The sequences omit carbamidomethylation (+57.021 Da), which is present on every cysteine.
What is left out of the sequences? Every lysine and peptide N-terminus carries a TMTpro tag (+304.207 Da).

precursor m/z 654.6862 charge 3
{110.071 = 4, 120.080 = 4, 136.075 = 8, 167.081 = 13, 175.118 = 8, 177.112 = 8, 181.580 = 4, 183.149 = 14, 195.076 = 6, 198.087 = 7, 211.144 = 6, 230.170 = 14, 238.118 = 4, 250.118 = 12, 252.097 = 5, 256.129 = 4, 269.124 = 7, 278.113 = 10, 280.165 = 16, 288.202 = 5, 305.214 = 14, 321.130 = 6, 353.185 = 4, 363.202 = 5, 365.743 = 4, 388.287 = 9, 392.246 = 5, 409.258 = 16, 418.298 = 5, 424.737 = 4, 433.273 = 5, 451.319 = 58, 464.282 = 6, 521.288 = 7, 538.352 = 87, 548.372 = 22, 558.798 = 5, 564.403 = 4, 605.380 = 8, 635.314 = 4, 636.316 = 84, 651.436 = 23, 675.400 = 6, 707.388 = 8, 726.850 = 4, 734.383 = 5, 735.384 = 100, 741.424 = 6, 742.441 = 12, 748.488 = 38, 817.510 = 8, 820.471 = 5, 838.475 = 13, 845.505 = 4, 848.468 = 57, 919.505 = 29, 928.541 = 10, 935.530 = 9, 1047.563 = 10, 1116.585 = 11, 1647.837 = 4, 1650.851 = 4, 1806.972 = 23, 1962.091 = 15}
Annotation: internal PL-CO at 183.149; internal PL at 211.144; whole tag at 305.214; y4-H2O²⁺ at 365.743; b1 at 392.246; y5-H3PO4²⁺ at 409.258; y1 at 451.319; b2 at 521.288; y2 at 538.352; b3 at 636.316; y3 at 651.436; a4 at 707.388; b4 at 735.384; y4 at 748.488; y5-H3PO4 at 817.510; a5 at 820.471; b5 at 848.468; b6 at 919.505; b7 at 1047.563; b8-H3PO4 at 1116.585
Match: SEDVLAQS[Phospho]PLSK
ID confidence: high
PTMs: phosphorylation on S8
Formula: C70[13C]14H143N16[15N]4O30P
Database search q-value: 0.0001
From protein: Sentrin-specific protease 7 (Senp7, Q8BUH8)
Taxon: Mus musculus

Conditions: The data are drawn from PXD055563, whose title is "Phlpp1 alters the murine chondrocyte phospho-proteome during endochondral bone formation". The sample originates from Mus musculus. Conditions of this sample: material: chondrocytes; extract: phosphopeptide enriched (Fe-NTA); fraction: 05. Digested with trypsin. Which instrument? Orbitrap Fusion Lumos.